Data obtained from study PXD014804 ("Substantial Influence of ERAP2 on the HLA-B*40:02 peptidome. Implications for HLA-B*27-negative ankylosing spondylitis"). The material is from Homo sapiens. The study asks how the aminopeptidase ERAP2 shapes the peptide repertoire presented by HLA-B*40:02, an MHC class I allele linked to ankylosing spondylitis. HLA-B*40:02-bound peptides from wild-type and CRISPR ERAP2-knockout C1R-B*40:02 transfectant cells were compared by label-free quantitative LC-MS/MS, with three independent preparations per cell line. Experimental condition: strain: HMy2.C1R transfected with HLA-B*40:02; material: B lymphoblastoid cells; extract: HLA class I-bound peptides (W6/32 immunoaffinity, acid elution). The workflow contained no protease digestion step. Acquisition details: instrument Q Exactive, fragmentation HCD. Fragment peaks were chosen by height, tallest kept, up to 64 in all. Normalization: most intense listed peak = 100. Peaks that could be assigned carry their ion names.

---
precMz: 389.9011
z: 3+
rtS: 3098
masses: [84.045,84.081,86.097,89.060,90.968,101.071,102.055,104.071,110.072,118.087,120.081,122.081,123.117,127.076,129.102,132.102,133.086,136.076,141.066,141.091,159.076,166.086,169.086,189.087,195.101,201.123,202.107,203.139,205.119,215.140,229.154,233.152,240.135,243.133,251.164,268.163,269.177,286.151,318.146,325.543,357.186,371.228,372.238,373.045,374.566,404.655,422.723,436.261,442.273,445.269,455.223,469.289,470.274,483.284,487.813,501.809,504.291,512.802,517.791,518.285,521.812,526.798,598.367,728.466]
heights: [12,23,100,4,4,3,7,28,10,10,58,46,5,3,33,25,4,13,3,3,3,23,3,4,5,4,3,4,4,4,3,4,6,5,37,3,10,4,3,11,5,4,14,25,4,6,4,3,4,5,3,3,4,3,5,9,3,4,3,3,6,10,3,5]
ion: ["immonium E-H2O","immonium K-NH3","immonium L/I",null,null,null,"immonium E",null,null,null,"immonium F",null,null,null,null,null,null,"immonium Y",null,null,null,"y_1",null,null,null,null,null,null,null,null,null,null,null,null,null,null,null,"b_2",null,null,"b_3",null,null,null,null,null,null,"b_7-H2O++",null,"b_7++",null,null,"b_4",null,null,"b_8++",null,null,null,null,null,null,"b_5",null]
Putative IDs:
  REALKKYLF 99%
Molecular formula: C56H90N14O13; Monoisotopic mass: 1166.6812 Da; Mass error: +0.2 ppm; Bonds covered: 6 of 8; Taxon: Homo sapiens; Precursor neutral mass: 1166.681 Da; Order taken from the database: R1-E2, K6-Y7